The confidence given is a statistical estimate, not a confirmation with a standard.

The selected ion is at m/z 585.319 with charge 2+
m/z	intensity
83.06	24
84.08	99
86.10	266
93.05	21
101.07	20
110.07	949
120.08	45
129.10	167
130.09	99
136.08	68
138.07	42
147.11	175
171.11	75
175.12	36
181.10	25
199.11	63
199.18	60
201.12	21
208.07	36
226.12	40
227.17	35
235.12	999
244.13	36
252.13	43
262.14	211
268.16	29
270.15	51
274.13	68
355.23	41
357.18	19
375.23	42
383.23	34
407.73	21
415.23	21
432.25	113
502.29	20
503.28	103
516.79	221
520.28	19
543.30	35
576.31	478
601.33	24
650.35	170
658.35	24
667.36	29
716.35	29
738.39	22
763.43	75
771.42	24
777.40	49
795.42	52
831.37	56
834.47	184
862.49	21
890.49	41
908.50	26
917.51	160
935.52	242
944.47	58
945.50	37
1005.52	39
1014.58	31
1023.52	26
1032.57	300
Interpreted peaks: K-NH3 immonium = 84.08 | L/I immonium = 86.10 | H immonium = 110.07 | F immonium = 120.08 | y1-H2O = 129.10 | y1-NH3 = 130.09 | y1 = 147.11 | internal-GL = 171.11 | internal-PT-H2O = 181.10 | internal-PT = 199.11 | b2 = 235.12 | y2-H2O = 244.13 | internal-PTA-H2O = 252.13 | y2 = 262.14 | internal-PTA = 270.15 | internal-AGLD = 357.18 | y3 = 375.23 | internal-PTAI = 383.23 | y4 = 432.25 | y5 = 503.28 | y10^2 = 516.79 | b5 = 520.28 | prec-H2O^2 = 576.31 | internal-PTAIFA = 601.33 | y6 = 650.35 | b6 = 667.36 | y7 = 763.43 | b8-H2O = 777.40 | b8 = 795.42 | y8 = 834.47 | b9-H2O = 890.49 | b9 = 908.50 | y9-H2O = 917.51 | y9 = 935.52 | b10-H2O = 1005.52 | b10 = 1023.52 | y10 = 1032.57
Putative IDs:
1) HPTAIFAGLDK: very high, 99%
Modifications: none | Chemical formula: C54H84N14O15 | Monoisotopic mass: 1168.6241 Da | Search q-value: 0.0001

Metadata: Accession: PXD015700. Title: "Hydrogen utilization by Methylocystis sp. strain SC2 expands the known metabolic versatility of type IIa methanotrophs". Source species: Methylocystis hydrogenophila. Recorded for this sample: strain: SC2; material: cells. The peptides come from proteins digested with trypsin. These spectra were measured on Q Exactive.